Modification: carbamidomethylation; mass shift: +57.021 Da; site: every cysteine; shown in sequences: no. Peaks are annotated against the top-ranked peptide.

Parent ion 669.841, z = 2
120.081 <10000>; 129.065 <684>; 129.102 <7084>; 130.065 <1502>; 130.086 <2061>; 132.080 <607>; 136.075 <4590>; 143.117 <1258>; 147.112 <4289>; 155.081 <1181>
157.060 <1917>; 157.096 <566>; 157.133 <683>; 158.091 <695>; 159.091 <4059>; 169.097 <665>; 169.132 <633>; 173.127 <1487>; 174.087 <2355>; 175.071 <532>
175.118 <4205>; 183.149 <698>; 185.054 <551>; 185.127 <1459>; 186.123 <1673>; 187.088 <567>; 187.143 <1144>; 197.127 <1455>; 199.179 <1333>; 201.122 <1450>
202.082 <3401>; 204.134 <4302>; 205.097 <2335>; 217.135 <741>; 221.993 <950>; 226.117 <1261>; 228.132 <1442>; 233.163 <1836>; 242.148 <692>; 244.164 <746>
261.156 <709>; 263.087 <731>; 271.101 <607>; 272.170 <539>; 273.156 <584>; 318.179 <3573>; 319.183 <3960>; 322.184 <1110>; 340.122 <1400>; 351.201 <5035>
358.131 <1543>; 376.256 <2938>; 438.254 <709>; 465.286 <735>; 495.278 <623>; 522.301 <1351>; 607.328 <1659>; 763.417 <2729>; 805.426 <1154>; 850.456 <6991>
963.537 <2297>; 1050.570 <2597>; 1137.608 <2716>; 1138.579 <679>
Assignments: 175.118 y1 +R | 322.184 y2 +F | 607.328 y4 +WV | 763.417 y6 +GV | 850.456 y7 +S | 963.537 y8 +I | 1050.570 y9 +S | 1137.608 y10 +S | 202.082 b2 +NS | 158.091 y1-NH3 | 185.054 b2-NH3 | 271.101 b3-H2O | 358.131 b4-H2O | 174.087 a2 | 120.081 imm. F | 159.091 imm. W
Possible identities:
* NSSSISGVWVFR, probability 99%
Molecular formula: C60H91N17O18
Protein match: Elongation factor 1-gamma (Eef1g, Q9D8N0)
Protein positions: 367-378
Order not shown by the fragments: N1-S2, G7-V8, W9-V10

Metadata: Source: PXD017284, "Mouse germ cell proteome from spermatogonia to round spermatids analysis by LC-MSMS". The origin of the sample is Mus musculus. Recorded for this sample: material: male germ cells; fraction: fraction 5. The peptides come from proteins digested with trypsin. For these measurements the instrument was Q Exactive HF and fragmentation was done by HCD.